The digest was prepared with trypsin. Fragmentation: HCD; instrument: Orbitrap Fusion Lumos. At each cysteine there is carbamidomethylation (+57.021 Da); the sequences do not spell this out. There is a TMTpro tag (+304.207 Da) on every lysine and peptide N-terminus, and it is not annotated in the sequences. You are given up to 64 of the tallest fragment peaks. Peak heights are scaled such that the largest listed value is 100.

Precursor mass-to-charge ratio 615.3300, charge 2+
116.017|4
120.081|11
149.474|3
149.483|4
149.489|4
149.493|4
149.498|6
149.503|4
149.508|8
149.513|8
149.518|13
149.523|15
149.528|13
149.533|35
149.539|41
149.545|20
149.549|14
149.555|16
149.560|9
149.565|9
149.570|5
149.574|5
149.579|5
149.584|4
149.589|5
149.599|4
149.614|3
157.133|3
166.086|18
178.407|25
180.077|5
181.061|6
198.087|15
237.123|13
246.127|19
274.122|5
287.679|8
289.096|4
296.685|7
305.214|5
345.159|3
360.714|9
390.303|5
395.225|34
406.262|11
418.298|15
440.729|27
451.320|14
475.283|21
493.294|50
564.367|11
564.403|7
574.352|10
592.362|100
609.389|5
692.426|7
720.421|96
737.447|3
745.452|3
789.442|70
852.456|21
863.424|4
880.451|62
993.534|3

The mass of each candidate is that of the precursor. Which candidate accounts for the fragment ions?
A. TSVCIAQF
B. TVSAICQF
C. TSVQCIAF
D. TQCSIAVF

C.

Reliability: 0.99
Matched peaks: 120.081 = imm(F); 166.086 = y1; 237.123 = y2; 246.127 = internal CI-CO; 274.122 = internal CI; 289.096 = internal QC; 305.214 = whole tag; 345.159 = internal CIA; 406.262 = b1; 475.283 = b2-H2O; 493.294 = b2; 564.367 = a3; 574.352 = b3-H2O; 592.362 = b3; 692.426 = a4; 720.421 = b4; 852.456 = a5; 863.424 = b5-NH3; 880.451 = b5; 993.534 = b6